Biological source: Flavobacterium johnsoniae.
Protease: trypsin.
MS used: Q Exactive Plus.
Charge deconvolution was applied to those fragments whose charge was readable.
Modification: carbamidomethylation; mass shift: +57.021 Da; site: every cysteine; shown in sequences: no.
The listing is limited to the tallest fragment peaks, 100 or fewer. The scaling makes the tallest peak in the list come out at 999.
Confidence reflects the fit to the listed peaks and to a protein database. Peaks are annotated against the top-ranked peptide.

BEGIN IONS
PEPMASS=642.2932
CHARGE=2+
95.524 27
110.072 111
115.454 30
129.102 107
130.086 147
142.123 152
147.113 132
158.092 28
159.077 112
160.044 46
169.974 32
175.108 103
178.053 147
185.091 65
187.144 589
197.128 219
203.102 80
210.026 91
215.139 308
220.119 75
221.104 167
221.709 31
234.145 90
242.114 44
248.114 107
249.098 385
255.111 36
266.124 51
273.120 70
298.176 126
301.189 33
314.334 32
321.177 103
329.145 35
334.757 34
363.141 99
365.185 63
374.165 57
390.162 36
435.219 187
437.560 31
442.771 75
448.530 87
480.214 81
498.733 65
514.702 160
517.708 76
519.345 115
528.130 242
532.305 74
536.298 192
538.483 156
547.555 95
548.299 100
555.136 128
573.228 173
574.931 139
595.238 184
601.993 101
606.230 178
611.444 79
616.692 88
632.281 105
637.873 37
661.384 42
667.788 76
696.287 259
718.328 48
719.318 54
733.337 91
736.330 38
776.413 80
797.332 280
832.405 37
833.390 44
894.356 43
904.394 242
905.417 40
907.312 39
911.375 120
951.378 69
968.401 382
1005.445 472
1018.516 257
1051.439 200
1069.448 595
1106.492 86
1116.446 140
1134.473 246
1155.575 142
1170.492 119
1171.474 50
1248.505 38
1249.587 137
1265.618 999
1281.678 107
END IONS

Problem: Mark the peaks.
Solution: y1 147.11, y3 365.19, y4 480.21, y5 595.24, y6 696.29, y7 797.33, y8 911.38, y9 968.40, y10 1069.45, y11 1170.49, b2 215.14, y1-H2O 129.10, y1-NH3 130.09, y3-CH4SO 301.19, y7-CH4SO 733.34, y7-H2O 2+ 390.16, y8-NH3 894.36, y9-CH4SO 904.39, y9-NH3 951.38, y10-CH4SO 1005.45, y10-H2O 1051.44, y11-CH4SO 1106.49, b2-H2O 197.13, b3-H2O 298.18, a2 187.14, int(TGN-H2O) 255.11, int(TGN) 273.12, int(TTGN) 374.17

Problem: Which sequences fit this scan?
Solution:
* ITTGNTTDDM[+15.9949]AK	0.99

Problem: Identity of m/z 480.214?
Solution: m/z 480.214, ion y4, the last 4 residues (DMAK), charge 1+.

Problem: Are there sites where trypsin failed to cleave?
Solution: No.

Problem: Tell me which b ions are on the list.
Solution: b2.